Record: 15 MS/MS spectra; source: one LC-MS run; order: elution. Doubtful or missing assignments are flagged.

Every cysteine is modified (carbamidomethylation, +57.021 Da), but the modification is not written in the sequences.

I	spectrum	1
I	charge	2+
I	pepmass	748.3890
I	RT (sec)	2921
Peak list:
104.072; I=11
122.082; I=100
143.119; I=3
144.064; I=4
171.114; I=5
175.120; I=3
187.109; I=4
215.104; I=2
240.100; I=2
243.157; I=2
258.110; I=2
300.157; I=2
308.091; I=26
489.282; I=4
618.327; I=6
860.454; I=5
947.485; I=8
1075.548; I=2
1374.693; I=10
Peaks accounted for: 175.120: y1
Potential peptides: {"AGALQAAAEGGAPQQR": "60%"}

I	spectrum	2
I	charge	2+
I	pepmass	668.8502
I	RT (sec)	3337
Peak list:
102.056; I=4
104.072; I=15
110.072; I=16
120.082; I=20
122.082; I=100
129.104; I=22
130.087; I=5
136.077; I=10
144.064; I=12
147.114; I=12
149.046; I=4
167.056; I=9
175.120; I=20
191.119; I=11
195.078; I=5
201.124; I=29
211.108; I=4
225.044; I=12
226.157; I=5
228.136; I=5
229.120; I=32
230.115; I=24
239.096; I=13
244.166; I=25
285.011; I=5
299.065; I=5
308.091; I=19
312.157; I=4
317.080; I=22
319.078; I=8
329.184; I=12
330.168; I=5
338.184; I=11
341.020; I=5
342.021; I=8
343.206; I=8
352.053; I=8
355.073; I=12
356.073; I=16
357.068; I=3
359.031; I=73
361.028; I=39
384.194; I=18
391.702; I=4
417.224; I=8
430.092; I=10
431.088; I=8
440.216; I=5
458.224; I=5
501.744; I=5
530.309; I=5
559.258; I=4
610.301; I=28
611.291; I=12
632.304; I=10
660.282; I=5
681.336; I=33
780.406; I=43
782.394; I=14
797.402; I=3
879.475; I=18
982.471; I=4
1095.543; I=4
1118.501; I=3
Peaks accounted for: 102.056: imm. E | 136.077: imm. Y | 175.120: y1 | 201.124: a2 | 211.108: b2-H2O | 228.136: int VAG | 229.120: b2 | 230.115: int AGT | 312.157: b3-H2O | 329.184: int TQV | 330.168: b3 | 338.184: y2 | 440.216: b4-H2O | 458.224: b4 | 610.301: y5 | 681.336: y6 | 780.406: y7 | 879.475: y8
Potential peptides: {"VETQVVAGTNYR": "99%"}
Formula: C57H93N17O20; Share of listed intensity explained: 32%; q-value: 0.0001

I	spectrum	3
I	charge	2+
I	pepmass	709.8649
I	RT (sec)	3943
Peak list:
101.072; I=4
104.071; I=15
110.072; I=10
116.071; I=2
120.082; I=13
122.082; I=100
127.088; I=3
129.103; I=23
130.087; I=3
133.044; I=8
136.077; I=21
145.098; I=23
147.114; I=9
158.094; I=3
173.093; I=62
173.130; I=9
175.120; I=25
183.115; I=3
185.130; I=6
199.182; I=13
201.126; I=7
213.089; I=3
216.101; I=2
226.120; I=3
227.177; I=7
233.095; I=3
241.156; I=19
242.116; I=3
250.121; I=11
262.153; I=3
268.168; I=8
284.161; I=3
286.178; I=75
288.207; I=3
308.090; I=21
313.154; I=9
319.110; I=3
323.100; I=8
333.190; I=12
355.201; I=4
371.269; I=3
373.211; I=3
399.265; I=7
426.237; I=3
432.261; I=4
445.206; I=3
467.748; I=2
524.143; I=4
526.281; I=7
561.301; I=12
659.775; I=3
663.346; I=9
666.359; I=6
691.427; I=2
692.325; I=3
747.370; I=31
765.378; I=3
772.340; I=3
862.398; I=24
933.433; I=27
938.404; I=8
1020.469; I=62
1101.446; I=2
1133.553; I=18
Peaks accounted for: 145.098: a2 | 158.094: y1-NH3 | 173.093: b2 | 173.130: int LS-CO | 175.120: y1 | 183.115: int LS-H2O | 185.130: int AL | 199.182: int LL-CO | 201.126: int LS | 227.177: int LL | 262.153: y2 | 268.168: b3-H2O | 286.178: b3 | 333.190: y3 | 371.269: a4 | 399.265: b4 | 432.261: y4 | 561.301: y5 | 747.370: y7 | 862.398: y8 | 933.433: y9 | 1020.469: y10 | 1133.553: y11
Potential peptides: {"TALLSADGEEVASR": "99%"}
Formula: C58H99N17O24; Share of listed intensity explained: 55%; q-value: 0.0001

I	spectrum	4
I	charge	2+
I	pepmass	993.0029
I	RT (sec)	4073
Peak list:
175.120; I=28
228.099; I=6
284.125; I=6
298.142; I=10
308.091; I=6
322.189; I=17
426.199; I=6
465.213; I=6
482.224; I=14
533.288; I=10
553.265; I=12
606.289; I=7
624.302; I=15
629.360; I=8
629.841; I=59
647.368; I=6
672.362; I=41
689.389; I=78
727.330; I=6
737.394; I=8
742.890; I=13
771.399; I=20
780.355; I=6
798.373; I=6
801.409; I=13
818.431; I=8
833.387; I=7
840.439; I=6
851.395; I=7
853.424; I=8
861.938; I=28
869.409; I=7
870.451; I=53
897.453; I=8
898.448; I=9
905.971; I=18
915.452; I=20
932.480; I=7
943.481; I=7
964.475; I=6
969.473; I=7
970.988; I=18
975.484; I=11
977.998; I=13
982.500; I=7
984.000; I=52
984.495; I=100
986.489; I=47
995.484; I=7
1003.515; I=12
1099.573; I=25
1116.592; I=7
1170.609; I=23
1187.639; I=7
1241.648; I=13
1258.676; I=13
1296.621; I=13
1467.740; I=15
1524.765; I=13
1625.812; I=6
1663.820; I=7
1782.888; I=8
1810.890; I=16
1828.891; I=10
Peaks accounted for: 175.120: y1 | 228.099: b3-H2O | 284.125: int GPE | 298.142: int PEA | 322.189: y2 | 426.199: b5-H2O | 553.265: int PTGPEA | 629.841: y11(2+) | 672.362: y5-NH3 | 689.389: y5 | 727.330: b8 | 742.890: y13(2+) | 771.399: y14(2+) | 780.355: b9-H2O | 798.373: b9 | 801.409: y6-NH3 | 818.431: y6 | 851.395: b10-H2O | 861.938: y16-NH3(2+) | 869.409: b10 | 870.451: y16(2+) | 897.453: y17-NH3(2+) | 905.971: y17(2+) | 915.452: y7-NH3 | 932.480: y7 | 964.475: b11-H2O | 982.500: b11 | 984.000: parent-H2O(2+) | 984.495: parent-NH3(2+) | 986.489: y8-NH3 | 1003.515: y8 | 1099.573: y9-NH3 | 1116.592: y9 | 1170.609: y10-NH3 | 1187.639: y10 | 1241.648: y11-NH3 | 1258.676: y11 | 1296.621: b14 | 1467.740: y13-NH3 | 1524.765: y14-NH3 | 1625.812: y15-NH3 | 1663.820: b17 | 1782.888: a18 | 1810.890: b18
Potential peptides: {"SSAPTGPEAAIANEPNRFR": "99%"}
Formula: C84H133N27O29; Share of listed intensity explained: 83%; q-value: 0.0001

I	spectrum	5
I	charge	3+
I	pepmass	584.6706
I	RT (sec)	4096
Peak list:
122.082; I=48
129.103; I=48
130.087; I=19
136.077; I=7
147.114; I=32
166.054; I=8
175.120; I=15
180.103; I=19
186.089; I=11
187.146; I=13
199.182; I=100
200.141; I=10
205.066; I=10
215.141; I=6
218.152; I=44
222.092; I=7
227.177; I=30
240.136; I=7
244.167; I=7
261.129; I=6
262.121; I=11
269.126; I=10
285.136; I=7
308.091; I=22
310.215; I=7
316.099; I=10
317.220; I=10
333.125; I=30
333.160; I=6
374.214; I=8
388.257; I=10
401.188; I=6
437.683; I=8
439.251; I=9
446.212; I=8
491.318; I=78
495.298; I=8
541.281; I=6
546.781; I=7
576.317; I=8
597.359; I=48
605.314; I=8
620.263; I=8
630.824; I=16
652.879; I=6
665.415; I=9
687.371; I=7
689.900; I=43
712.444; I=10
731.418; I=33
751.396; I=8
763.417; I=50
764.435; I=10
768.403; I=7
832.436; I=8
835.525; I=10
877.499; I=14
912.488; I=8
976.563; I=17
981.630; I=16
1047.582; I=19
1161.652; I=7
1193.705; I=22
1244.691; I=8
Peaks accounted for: 129.103: y1-H2O | 130.087: y1-NH3 | 147.114: y1 | 186.089: int GQ | 199.182: a2 | 200.141: y2-H2O | 205.066: int M[Oxidation]G | 218.152: y2 | 227.177: b2 | 244.167: y5(2+) | 261.129: int LM[Oxidation] | 310.215: b3-CH4SO | 317.220: y3 | 333.125: int M[Oxidation]GQ | 374.214: b3 | 388.257: y4 | 446.212: int LM[Oxidation]GQ | 491.318: y9(2+) | 495.298: b5-CH4SO | 541.281: b5-H2O | 597.359: y11(2+) | 652.879: y12-NH3(2+) | 689.900: y13(2+) | 712.444: y7 | 731.418: y14-CH4SO(2+) | 763.417: y14(2+) | 976.563: b9-CH4SO | 981.630: y9 | 1193.705: y11
Potential peptides: {"LLM[Oxidation]GQPDLRPQVAVAK": "99%"}
Formula: C77H134N22O22S; Share of listed intensity explained: 66%; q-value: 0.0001

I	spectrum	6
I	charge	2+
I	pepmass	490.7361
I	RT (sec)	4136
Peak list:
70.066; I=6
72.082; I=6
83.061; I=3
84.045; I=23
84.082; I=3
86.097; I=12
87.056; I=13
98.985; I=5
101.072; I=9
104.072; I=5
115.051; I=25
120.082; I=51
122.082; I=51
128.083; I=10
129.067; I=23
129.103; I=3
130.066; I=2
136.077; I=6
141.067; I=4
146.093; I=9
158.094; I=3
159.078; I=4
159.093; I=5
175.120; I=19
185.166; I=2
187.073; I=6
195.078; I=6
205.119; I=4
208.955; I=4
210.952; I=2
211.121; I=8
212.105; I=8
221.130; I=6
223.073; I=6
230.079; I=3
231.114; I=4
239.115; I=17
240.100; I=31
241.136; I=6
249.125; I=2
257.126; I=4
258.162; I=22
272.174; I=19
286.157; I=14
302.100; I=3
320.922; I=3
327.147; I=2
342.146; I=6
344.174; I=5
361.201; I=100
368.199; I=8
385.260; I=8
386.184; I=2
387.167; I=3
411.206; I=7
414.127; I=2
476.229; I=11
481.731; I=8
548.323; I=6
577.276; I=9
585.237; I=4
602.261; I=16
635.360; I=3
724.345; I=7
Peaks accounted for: 84.045: imm. Q-NH3 | 101.072: a1 | 120.082: imm. F | 158.094: y1-NH3 | 159.093: imm. W | 175.120: y1 | 221.130: int FT-CO | 231.114: int FT-H2O | 239.115: b2-H2O | 240.100: b2-NH3 | 249.125: int FT | 257.126: b2 | 344.174: y2-NH3 | 361.201: y2 | 386.184: b3-H2O | 387.167: b3-NH3 | 476.229: y3 | 481.731: parent-H2O(2+) | 577.276: y4 | 602.261: b5-H2O | 724.345: y5
Potential peptides: {"QQFTDWR": "99%"}
Formula: C44H61N13O13; Share of listed intensity explained: 49%; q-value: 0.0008

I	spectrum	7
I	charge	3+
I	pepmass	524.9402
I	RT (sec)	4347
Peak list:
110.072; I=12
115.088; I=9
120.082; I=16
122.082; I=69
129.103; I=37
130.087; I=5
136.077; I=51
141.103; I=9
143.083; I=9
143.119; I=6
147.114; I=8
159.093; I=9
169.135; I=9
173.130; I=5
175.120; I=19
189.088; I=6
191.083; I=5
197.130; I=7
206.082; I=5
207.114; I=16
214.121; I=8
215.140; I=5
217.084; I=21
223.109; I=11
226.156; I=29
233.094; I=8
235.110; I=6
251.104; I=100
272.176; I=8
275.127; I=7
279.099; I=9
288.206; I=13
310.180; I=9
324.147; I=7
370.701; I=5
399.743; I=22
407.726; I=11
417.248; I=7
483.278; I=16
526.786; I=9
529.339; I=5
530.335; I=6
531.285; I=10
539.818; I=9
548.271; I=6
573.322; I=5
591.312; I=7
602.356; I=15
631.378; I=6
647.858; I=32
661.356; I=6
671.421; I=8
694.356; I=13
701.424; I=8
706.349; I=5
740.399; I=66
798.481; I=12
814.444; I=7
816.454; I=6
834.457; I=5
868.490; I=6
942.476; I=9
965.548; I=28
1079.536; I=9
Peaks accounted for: 136.077: imm. Y | 251.104: a2 | 279.099: b2 | 370.701: y6(2+) | 483.278: y8(2+) | 539.818: y9(2+) | 647.858: y11(2+) | 740.399: y6 | 868.490: y7 | 965.548: y8
Potential peptides: {"DYSELPKPERPEI": "90%"}
Formula: C70H109N17O24; Share of listed intensity explained: 35%; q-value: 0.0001

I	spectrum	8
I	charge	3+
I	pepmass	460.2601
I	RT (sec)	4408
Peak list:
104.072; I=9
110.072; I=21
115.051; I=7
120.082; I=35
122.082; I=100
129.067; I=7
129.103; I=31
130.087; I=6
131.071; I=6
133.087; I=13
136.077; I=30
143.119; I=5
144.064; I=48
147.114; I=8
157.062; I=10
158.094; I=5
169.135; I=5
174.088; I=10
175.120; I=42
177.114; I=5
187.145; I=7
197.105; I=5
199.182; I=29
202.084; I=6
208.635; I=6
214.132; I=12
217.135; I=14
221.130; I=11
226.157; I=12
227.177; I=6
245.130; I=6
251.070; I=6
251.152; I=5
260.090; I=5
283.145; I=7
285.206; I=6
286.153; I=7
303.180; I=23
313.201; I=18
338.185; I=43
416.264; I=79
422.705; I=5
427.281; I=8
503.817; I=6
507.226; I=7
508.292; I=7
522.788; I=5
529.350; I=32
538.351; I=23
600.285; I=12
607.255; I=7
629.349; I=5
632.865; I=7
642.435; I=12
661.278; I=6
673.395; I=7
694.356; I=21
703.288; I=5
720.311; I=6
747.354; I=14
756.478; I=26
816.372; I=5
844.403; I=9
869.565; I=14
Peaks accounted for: 110.072: imm. H | 158.094: y1-NH3 | 174.088: a2 | 175.120: y1 | 202.084: b2 | 208.635: y3(2+) | 286.153: y2-NH3 | 303.180: y2 | 416.264: y3 | 503.817: y8(2+) | 529.350: y4 | 632.865: y11(2+) | 642.435: y5 | 720.311: b7-NH3 | 756.478: y6 | 869.565: y7
Potential peptides: {"NSGNHLNLLIQR": "99%"}
Formula: C58H99N21O18; Share of listed intensity explained: 31%; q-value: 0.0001

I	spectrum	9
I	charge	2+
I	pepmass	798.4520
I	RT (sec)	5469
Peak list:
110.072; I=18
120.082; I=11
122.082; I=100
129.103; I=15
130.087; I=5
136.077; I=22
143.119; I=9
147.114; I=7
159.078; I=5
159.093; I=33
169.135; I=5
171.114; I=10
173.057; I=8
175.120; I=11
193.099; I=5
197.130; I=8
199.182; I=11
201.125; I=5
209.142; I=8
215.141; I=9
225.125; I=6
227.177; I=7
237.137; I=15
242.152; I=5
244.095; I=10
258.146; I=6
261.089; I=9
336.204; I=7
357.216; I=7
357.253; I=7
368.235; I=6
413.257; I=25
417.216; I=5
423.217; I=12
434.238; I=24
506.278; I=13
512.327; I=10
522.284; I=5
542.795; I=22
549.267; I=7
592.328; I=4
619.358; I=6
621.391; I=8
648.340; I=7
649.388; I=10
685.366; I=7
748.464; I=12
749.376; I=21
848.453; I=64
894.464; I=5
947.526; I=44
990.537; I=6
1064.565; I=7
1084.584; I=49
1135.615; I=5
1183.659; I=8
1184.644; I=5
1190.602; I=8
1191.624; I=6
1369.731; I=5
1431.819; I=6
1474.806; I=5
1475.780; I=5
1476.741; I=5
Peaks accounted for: 110.072: imm. H | 159.093: imm. W | 175.120: y1 | 199.182: a2 | 201.125: int VT | 209.142: int VH-CO | 227.177: b2 | 237.137: int VH | 336.204: int VHV | 413.257: b3 | 417.216: y4-NH3 | 423.217: int WVH | 434.238: y4 | 512.327: b4 | 522.284: int WVHV | 542.795: y10(2+) | 549.267: y5 | 592.328: y11(2+) | 621.391: a5 | 648.340: y6 | 649.388: b5 | 685.366: y12(2+) | 748.464: b6 | 749.376: y7 | 848.453: y8 | 947.526: y9 | 1084.584: y10 | 1183.659: y11 | 1369.731: y12
Potential peptides: {"LIWVHVVTVDSTAR": "99%"}
Formula: C73H118N20O20; Share of listed intensity explained: 57%; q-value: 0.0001

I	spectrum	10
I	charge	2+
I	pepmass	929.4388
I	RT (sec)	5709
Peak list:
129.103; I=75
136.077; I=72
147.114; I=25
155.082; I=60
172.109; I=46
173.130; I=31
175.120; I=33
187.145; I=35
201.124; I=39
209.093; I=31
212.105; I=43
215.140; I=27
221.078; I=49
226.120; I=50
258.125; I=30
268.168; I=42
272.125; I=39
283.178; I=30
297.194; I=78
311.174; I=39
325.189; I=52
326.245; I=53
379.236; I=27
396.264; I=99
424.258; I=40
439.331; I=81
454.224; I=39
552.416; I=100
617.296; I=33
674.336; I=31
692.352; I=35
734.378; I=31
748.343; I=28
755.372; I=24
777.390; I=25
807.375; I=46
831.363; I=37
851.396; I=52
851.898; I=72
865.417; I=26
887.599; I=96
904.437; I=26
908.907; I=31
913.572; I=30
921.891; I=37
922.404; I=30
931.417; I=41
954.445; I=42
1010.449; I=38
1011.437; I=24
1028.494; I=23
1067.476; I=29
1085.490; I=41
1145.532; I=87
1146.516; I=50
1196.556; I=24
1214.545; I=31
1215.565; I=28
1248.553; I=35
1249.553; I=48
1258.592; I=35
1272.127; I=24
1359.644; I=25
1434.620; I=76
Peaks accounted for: 129.103: a2 | 136.077: imm. Y | 212.105: int GPG | 221.078: y2 | 268.168: int PGL | 283.178: a4 | 311.174: b4 | 325.189: int GPGL | 396.264: a5 | 424.258: b5 | 617.296: int PGLGEY | 674.336: y6-H2O | 692.352: y6 | 755.372: b8-H2O | 807.375: y7 | 851.396: y15(2+) | 851.898: y15(2+) iso1 | 904.437: b9 | 954.445: y8 | 1067.476: y9-H2O | 1085.490: y9 | 1248.553: y10 | 1249.553: y10 iso1 | 1434.620: y12
Potential peptides: {"VGPGLGEYMFDKETLSD": "99%"}
Formula: C82H124N18O29S; Share of listed intensity explained: 41%; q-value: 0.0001

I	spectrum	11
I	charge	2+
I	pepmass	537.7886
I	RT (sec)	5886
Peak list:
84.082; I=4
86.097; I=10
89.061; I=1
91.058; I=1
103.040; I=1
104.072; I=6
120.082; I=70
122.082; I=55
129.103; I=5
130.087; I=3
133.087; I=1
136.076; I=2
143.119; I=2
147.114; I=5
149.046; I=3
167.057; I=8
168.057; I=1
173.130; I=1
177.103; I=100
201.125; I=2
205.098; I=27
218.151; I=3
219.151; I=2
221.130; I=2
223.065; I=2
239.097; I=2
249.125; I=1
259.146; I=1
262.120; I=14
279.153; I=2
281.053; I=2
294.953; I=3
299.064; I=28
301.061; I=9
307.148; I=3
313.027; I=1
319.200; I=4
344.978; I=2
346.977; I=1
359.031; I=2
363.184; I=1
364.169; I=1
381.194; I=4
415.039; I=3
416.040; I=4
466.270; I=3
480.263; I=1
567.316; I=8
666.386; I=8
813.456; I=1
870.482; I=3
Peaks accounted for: 84.082: imm. K-NH3 | 120.082: imm. F | 129.103: y1-H2O | 130.087: y1-NH3 | 147.114: y1 | 177.103: a2 | 201.125: y2-NH3 | 205.098: b2 | 218.151: y2 | 221.130: int TF-CO | 249.125: int TF | 262.120: b3 | 319.200: y3 | 466.270: y4 | 567.316: y5 | 666.386: y6 | 813.456: y7 | 870.482: y8
Potential peptides: {"GFGFVTFTAK": "99%"}
Formula: C53H75N11O13; Share of listed intensity explained: 61%; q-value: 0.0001

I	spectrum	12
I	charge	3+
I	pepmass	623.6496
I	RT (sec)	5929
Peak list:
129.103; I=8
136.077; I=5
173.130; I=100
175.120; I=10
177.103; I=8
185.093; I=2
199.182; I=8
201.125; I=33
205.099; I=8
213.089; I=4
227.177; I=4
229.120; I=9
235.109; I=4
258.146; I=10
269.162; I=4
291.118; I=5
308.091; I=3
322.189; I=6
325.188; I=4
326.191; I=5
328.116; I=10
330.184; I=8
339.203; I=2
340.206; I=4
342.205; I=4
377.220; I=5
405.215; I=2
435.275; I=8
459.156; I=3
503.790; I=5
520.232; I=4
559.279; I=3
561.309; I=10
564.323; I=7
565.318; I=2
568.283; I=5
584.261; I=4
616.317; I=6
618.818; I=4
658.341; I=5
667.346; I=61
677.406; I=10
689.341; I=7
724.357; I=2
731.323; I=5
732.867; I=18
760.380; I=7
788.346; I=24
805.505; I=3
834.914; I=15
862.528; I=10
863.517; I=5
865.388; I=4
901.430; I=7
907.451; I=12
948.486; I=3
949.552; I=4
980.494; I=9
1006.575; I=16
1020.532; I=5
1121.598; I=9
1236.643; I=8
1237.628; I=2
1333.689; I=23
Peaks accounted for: 173.130: a2 | 175.120: y1 | 177.103: int GF-CO | 185.093: int PD-CO | 201.125: b2 | 205.099: int GF | 213.089: int PD | 258.146: b3 | 322.189: y2 | 328.116: int PDD | 339.203: y5(2+) | 377.220: a4 | 405.215: b4 | 435.275: y3 | 459.156: int MPDD | 503.790: y9(2+) | 561.309: y10(2+) | 564.323: y4 | 618.818: y11(2+) | 658.341: y12-H2O(2+) | 667.346: y12(2+) | 677.406: y5 | 724.357: y13-NH3(2+) | 732.867: y13(2+) | 805.505: y6 | 834.914: y15(2+) | 862.528: y7 | 949.552: y8 | 1006.575: y9 | 1121.598: y10 | 1236.643: y11 | 1333.689: y12
Potential peptides: {"SIGFMPDDGSGKLEIFR": "99%"}
Formula: C83H129N21O26S; Share of listed intensity explained: 69%; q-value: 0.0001

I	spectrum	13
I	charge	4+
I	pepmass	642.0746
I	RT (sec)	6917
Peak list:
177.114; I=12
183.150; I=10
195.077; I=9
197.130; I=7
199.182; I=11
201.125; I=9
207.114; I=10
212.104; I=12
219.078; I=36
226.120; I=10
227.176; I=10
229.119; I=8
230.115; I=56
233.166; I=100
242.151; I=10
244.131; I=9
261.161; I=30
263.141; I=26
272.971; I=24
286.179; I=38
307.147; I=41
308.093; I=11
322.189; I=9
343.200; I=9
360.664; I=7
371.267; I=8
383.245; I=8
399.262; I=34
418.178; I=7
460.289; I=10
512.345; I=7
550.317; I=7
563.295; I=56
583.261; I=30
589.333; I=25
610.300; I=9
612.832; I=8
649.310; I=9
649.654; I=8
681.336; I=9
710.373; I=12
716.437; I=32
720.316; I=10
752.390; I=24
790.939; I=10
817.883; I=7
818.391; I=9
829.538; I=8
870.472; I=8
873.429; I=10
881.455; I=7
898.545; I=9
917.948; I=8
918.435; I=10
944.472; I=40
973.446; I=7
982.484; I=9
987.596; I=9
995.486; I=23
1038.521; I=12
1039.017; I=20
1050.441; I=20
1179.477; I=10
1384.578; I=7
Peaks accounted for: 233.166: a2 | 261.161: b2 | 307.147: y2 | 343.200: int LTQ | 360.664: y5(2+) | 418.178: y3-H2O | 583.261: y4 | 720.316: y5 | 817.883: y14(2+) | 818.391: y14(2+) iso1 | 917.948: y16(2+) | 973.446: y17-NH3(2+) | 1038.521: y18(2+) | 1039.017: y18(2+) iso1 | 1050.441: y9 | 1179.477: y10
Potential peptides: {"FLTQIQSLLDKVEGDSAHFECK": "90%"}
Formula: C113H177N29O37S; Share of listed intensity explained: 30%; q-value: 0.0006

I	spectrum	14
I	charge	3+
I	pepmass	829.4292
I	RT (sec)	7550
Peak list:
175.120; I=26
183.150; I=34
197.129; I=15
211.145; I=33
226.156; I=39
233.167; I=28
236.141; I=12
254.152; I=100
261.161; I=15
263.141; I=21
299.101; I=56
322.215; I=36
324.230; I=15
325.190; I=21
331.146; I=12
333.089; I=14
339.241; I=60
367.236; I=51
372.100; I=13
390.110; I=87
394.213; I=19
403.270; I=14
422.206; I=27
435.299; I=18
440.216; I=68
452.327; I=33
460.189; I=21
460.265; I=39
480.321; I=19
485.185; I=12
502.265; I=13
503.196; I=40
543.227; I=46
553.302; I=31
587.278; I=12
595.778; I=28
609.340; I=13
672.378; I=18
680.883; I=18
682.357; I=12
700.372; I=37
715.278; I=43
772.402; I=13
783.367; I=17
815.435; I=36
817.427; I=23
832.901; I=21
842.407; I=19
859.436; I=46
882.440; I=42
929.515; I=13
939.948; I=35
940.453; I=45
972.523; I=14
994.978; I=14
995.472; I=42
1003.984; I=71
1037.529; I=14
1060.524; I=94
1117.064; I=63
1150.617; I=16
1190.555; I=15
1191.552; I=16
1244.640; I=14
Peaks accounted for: 175.120: y1 | 226.156: a3 | 236.141: b3-H2O | 254.152: b3 | 339.241: a4 | 367.236: b4 | 452.327: a5 | 460.265: y3 | 480.321: b5 | 595.778: y9(2+) | 783.367: y12(2+) | 832.901: y13(2+) | 882.440: y14(2+) | 939.948: y15(2+) | 940.453: y15(2+) iso1 | 994.978: y16-H2O(2+) | 995.472: y16-NH3(2+) | 1003.984: y16(2+) | 1060.524: y17(2+) | 1117.064: y18(2+) | 1190.555: y9 | 1191.552: y9 iso1
Potential peptides: {"GPVLIQDVVFLDEMAHFDRER": "99%"}
Formula: C111H172N30O33S; Share of listed intensity explained: 45%; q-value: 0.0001

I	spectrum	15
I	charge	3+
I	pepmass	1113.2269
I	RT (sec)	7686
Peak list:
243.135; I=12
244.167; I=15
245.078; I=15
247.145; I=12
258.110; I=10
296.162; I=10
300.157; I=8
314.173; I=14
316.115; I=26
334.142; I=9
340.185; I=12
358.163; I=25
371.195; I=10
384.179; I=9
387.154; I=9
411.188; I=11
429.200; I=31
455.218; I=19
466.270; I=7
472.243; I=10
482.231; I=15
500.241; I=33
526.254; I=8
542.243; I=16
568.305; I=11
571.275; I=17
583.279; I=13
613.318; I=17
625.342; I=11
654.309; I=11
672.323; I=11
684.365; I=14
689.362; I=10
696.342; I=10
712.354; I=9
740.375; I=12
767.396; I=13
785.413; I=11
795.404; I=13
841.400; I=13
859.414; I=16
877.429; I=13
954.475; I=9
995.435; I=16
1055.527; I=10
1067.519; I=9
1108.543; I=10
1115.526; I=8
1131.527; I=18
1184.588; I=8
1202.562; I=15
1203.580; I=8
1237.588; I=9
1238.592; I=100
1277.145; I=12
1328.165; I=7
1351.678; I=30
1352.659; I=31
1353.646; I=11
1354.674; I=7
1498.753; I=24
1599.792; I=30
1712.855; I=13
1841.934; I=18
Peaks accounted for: 243.135: int EL | 244.167: y2 | 245.078: int DE | 296.162: int ELA-H2O | 300.157: int AVE | 314.173: int ELA | 316.115: b3 | 358.163: int DEL | 411.188: b4-H2O | 429.200: b4 | 472.243: a5 | 482.231: b5-H2O | 500.241: b5 | 571.275: y9(2+) | 613.318: b6 | 625.342: y5 | 684.365: b7 | 740.375: y6 | 767.396: b8-H2O | 785.413: b8 | 859.414: y7-H2O | 877.429: y7 | 1055.527: y18-NH3(2+) | 1238.592: y10 | 1277.145: y22(2+) | 1351.678: y11 | 1354.674: y24-NH3(2+) | 1498.753: y12 | 1599.792: y13 | 1712.855: y14 | 1841.934: y15
Potential peptides: {"ADELALATPELSDAVELTFLPTYHDSFFPK": "99%"}
Formula: C155H229N33O49; Share of listed intensity explained: 61%; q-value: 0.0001

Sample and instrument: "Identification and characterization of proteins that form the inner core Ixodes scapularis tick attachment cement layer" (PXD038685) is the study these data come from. Organisms in this study: Ixodes scapularis and Oryctolagus cuniculus. Recorded for this sample: extract: urea protein extract, trypsin digest. Proteolysis: trypsin. Recorded on Q Exactive HF.